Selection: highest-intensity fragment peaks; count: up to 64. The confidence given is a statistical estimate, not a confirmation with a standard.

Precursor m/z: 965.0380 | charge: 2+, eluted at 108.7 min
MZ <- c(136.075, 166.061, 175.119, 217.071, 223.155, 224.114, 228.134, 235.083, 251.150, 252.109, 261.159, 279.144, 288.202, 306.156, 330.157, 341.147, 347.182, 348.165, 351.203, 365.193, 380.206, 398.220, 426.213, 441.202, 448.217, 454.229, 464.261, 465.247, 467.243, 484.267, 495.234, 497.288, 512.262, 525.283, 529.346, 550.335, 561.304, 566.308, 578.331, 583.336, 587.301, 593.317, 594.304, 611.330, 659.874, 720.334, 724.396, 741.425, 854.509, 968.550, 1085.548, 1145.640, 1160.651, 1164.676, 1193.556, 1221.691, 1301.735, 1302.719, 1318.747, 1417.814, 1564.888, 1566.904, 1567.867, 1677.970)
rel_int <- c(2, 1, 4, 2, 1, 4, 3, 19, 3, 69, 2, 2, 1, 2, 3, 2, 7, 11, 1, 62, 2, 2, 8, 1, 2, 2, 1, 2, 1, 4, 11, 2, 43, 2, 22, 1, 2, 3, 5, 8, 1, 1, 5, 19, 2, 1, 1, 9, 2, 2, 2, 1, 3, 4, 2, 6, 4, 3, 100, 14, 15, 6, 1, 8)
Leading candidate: NHLFVPGPVNIPDQIIR - 0.99
Mods: none
Formula: C89H141N25O23
Monoisotopic mass: 1928.0632 Da
Share of listed intensity explained: 89%
Stretches of unproven order: N1-H2, P8-V9, P12-D13, Q14-I15
Peak labels: 175.12 -> y1, 223.16 -> internal-HL-CO, 224.11 -> a2, 228.13 -> internal-NI, 235.08 -> b2-NH3, 251.15 -> internal-HL, 252.11 -> b2, 261.16 -> internal-LF, 288.20 -> y2, 341.15 -> internal-PDQ, 347.18 -> b3-H2O, 348.17 -> b3-NH3, 351.20 -> internal-VPGP, 365.19 -> b3, 398.22 -> internal-HLF, 454.23 -> internal-IPDQ, 465.25 -> internal-PGPVN, 484.27 -> a4, 495.23 -> b4-NH3, 497.29 -> internal-HLFV, 512.26 -> b4, 529.35 -> y4, 578.33 -> internal-PGPVNI, 583.34 -> a5, 593.32 -> b5-H2O, 594.30 -> b5-NH3, 611.33 -> b5, 659.87 -> y12++, 724.40 -> y6-NH3, 741.43 -> y6, 854.51 -> y7, 968.55 -> y8, 1164.68 -> y10, 1221.69 -> y11, 1318.75 -> y12, 1417.81 -> y13, 1564.89 -> y14, 1677.97 -> y15

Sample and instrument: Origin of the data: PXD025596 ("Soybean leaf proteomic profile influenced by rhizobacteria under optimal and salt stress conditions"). The sample originates from Glycine max. Soybean seeds were inoculated with the rhizobacteria Rhizobium sp. SL42, Hydrogenophaga sp. SL48, or both, with or without Bradyrhizobium japonicum, and grown under optimal or 150 mM NaCl conditions. Leaf proteomes were compared between inoculated and control plants to study growth promotion and salt stress responses. Sample details: material: leaf; setting: growth chamber, vermiculite; time: 28 days after planting. Digest: trypsin. The measurements were made on Q Exactive HF.